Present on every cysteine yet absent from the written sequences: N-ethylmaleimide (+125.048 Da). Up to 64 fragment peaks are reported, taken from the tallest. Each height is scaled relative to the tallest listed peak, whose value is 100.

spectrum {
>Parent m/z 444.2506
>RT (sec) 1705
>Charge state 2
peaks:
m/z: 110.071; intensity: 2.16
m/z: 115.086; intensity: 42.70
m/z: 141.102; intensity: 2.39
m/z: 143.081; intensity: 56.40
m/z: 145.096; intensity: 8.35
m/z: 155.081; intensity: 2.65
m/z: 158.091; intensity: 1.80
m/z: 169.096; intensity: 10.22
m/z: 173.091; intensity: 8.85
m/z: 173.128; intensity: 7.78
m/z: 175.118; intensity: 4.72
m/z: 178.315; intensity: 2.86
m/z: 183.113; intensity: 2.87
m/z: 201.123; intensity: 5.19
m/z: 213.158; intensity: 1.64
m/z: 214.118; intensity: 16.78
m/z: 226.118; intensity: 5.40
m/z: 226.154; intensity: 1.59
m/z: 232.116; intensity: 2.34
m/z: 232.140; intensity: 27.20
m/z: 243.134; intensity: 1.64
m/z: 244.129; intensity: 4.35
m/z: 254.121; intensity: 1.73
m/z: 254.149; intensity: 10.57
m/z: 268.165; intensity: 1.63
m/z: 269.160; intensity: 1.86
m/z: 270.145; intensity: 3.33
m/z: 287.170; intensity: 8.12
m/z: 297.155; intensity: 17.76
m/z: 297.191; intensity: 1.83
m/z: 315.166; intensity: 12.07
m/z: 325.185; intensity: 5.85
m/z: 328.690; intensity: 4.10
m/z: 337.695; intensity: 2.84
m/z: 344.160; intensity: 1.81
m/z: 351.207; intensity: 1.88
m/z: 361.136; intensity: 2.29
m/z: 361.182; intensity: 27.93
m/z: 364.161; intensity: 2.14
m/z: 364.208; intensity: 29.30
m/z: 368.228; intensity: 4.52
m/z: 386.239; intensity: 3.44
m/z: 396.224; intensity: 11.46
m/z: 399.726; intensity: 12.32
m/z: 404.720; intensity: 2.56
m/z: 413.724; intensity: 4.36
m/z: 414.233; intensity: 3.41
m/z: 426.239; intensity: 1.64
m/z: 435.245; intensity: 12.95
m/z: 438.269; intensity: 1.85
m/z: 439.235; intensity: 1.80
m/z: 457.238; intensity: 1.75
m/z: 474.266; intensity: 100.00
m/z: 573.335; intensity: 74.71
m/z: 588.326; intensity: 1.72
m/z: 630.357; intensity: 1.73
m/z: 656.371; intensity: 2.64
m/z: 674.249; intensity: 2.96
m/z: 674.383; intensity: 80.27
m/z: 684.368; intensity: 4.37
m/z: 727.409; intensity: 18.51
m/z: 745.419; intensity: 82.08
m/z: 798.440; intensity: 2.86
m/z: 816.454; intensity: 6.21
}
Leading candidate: AAATVLEGR
Match confidence: confident, 99%
Modifications: none; Chemical formula: C37H66N12O13; Calculated mass: 886.4872 Da; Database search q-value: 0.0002; Order not fixed by the main ion series: none
Matched peaks:
  115.086 a_2
  143.081 b_2
  145.096 internal AT-CO
  155.081 internal AT-H2O
  158.091 y_1-NH3
  173.091 internal AT
  173.128 internal TV-CO
  175.118 y_1
  183.113 internal TV-H2O
  201.123 internal TV
  213.158 internal VL
  214.118 b_3
  226.118 internal AAT-H2O
  232.140 y_2
  243.134 internal LE
  244.129 internal AAT
  287.170 y_5++
  297.155 b_4-H2O
  315.166 b_4
  328.690 y_6-H2O++
  337.695 y_6++
  344.160 y_3-NH3
  361.182 y_3
  364.208 y_7-H2O++
  386.239 a_5
  396.224 b_5-H2O
  399.726 y_8-H2O++
  414.233 b_5
  435.245 parent-H2O++
  457.238 y_4-NH3
  474.266 y_4
  573.335 y_5
  674.383 y_6
  727.409 y_7-H2O
  745.419 y_7
  798.440 y_8-H2O
  816.454 y_8

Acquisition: Organisms in this study: Yarrowia lipolytica and Rhodotorula toruloides. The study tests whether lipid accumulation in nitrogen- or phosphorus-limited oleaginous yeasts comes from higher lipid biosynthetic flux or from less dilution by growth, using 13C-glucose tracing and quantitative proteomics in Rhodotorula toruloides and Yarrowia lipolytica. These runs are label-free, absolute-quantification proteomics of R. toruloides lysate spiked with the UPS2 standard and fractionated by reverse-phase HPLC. Experimental condition: strain: IFO0880; material: cells; method: label-free data-dependent acquisition, Orbitrap Fusion Lumos. Enzyme used for proteolysis: trypsin. Fragment ions were generated by HCD.